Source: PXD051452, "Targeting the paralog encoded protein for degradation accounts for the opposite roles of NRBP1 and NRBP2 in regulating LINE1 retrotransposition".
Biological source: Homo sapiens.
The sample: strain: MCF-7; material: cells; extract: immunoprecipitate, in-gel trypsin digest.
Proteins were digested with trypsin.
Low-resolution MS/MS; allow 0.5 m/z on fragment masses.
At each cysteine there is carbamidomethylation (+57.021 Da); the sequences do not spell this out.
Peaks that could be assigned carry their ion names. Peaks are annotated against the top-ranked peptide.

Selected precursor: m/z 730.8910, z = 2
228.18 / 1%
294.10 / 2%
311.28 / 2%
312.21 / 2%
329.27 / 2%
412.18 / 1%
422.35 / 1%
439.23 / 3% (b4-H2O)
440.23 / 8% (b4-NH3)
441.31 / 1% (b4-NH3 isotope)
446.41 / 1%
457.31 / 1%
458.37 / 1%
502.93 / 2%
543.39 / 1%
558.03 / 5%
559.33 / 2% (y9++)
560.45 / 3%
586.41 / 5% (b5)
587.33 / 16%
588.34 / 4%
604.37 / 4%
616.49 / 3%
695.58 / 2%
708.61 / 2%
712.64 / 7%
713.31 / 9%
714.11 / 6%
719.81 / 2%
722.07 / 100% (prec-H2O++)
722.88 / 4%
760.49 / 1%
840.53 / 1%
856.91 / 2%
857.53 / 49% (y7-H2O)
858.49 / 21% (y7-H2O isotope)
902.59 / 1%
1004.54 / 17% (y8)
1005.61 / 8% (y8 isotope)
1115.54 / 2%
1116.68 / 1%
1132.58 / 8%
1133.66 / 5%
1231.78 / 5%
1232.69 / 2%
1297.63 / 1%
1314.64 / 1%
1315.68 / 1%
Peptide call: DVELEQRAM[+15.9949]LLK
Match confidence: long shot, 15%
Alternatives: [+26.0157]-GEDLFGLVTSAVAR, long shot, 10%; [+26.0157]-GEDLFGLTVSAVAR, long shot, 5%
Neutral mass: 1459.767 Da